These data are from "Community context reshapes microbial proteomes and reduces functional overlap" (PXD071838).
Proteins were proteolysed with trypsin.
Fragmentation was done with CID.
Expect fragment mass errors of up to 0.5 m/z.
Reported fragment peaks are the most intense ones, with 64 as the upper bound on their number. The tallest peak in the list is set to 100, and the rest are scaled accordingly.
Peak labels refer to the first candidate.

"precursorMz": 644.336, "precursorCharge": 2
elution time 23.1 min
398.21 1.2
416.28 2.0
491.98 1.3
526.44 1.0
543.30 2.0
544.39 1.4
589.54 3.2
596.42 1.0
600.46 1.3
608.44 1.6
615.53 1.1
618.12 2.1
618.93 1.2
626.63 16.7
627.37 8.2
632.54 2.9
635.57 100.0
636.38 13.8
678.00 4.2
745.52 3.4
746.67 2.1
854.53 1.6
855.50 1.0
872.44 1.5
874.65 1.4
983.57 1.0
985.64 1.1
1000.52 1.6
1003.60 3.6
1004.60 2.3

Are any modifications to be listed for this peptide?
The answer is no.

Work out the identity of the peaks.
635.57 -> prec-H2O^2+, 1003.60 -> y8, 745.52 -> y6, 632.54 -> y5, 1004.60 -> y8 iso1, 746.67 -> y6 iso1, 543.30 -> b4, 416.28 -> y3, 1000.52 -> b8, 872.44 -> b7

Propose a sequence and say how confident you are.
QREEISEQIR
How sure: 99%